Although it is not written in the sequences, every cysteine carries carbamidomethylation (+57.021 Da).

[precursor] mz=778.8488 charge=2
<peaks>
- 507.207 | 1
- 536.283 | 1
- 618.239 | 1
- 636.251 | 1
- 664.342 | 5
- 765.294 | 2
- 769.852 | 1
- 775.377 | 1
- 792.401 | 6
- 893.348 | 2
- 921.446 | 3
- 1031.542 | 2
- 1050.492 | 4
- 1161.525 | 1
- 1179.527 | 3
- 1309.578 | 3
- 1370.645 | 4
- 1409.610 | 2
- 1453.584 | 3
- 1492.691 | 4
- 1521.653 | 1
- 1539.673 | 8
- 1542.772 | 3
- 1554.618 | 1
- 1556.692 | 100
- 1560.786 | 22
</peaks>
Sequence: FTEEEEQQM(ox)K(hib)R (0.90)
Elemental formula: C64H101N17O26S | Mass error: +0.4 ppm | Explained intensity: 73% | Cleavages seen: 7 of 10 | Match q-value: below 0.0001 | From protein: Proline dehydrogenase 1, mitochondrial (Prodh, Q9WU79) | Location: 347-357 | Protein's organism: Mus musculus | Measured neutral mass: 1555.683 Da | Order not fixed by the main ion series: T2-E3, M9-R11
Ions assigned:
  536.283 y3
  664.342 y4
  792.401 y5
  921.446 y6
  1050.492 y7
  1179.527 y8
  1409.610 y10
  507.207 b4
  636.251 b5
  765.294 b6
  893.348 b7
  775.377 y5-NH3
  1161.525 y8-H2O
  618.239 b5-H2O
  769.852 precursor-H2O++
  1556.692 precursor

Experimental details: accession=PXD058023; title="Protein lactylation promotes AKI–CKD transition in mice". The sample was taken from Mus musculus. Sample details: material: kidney. Proteins were proteolysed with trypsin. Source instrument: timsTOF Pro. Fragment m/z values are singly charged equivalents where a charge could be assigned, and as recorded otherwise.